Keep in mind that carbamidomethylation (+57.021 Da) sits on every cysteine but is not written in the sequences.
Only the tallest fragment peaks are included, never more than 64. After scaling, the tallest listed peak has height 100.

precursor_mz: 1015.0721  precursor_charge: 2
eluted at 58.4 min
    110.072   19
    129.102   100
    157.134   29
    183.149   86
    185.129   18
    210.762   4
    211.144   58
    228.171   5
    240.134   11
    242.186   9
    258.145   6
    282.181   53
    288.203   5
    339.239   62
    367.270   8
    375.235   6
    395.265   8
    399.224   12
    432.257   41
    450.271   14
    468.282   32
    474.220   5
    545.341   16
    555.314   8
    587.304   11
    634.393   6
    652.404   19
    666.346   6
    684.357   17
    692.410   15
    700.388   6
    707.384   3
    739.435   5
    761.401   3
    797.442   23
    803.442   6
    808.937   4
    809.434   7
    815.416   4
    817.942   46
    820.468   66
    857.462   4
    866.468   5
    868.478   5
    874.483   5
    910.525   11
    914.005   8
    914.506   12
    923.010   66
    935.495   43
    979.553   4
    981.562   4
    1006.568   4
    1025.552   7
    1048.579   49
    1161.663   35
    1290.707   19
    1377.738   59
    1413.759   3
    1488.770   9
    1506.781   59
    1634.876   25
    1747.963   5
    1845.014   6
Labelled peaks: a2 (157.134), internal-LP-CO (183.149), b2 (185.129), internal-LP (211.144), internal-KE-H2O (240.134), internal-IK (242.186), internal-KE (258.145), b3 (282.181), y2 (288.203), internal-PIK (339.239), a4 (367.270), y3 (375.235), b4 (395.265), y4 (432.257), internal-PIKE (468.282), internal-KESE (474.220), y5 (545.341), internal-PIKES (555.314), b6-H2O (634.393), b6 (652.404), internal-PIKESE (684.357), y6 (692.410), b7 (739.435), y7-NH3 (803.442), y14-H2O 2+ (808.937), y14-NH3 2+ (809.434), y14 2+ (817.942), y7 (820.468), b8 (868.478), y15 2+ (874.483), y16-H2O 2+ (914.005), y16-H2O 2+ iso1 (914.506), y16 2+ (923.010), y8 (935.495), y17 2+ (979.553), b9 (981.562), y9 (1048.579), y10 (1161.663), y11 (1290.707), y12 (1377.738), y13-H2O (1488.770), y13 (1506.781), y14 (1634.876), y15 (1747.963), y16 (1845.014)
Suggested sequence: ALPIKESEIIDQFLGSRL 99%
Molecular formula: C92H153N23O28
Calculated monoisotopic mass: 2028.1255 Da
Intensity explained: 81%
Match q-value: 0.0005
Stretches of unproven order: R17-L18

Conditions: Sample source (organism): Macrostomum lignano. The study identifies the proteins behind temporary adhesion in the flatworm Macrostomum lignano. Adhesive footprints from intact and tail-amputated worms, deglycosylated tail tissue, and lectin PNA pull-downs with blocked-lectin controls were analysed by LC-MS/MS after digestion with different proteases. Protease for the digest: Lys-N. Measured on Q Exactive (HCD).